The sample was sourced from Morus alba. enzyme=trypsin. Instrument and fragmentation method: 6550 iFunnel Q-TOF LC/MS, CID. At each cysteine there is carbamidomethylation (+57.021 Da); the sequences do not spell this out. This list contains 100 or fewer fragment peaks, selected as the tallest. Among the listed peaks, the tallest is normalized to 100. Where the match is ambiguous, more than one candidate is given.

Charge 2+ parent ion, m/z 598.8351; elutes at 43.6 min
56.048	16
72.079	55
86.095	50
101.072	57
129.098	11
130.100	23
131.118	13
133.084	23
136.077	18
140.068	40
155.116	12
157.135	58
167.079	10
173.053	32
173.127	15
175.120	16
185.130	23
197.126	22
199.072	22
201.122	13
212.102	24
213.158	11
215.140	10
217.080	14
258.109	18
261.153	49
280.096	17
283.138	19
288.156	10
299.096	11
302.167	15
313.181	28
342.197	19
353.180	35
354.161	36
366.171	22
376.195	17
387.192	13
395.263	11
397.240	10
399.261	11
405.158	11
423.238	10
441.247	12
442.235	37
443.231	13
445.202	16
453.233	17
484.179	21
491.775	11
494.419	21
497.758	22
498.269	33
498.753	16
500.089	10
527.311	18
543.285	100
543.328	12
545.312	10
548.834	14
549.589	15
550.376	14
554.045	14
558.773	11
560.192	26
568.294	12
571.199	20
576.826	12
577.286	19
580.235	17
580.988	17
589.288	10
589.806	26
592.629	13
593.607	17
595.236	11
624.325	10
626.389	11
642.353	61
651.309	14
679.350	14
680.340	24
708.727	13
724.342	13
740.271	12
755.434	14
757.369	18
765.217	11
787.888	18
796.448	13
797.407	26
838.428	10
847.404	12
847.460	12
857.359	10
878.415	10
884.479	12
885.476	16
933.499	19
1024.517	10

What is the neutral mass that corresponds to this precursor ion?
Neutral mass = 2 × (m/z − 1.00728) = 1195.656 Da.

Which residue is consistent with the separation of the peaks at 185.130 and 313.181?
Gap: 128.051 | Match: glutamine (Q) | Residue mass: 128.059

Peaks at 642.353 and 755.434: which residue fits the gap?
Gap of 113.081 observed, consistent with residue mass 113.084 for leucine or isoleucine (L/I).

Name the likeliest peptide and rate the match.
ALQELVPNANK - 99%

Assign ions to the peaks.
261.153  y2 +NK
543.285  y5 +PNA
642.353  y6 +V
755.434  y7 +L
884.479  y8 +E
185.130  b2 +AL
313.181  b3 +Q
847.460  b8-H2O
157.135  a2
283.138  int(PNA)
342.197  int(ELV)
72.079  immonium V
86.095  immonium L/I
101.072  immonium Q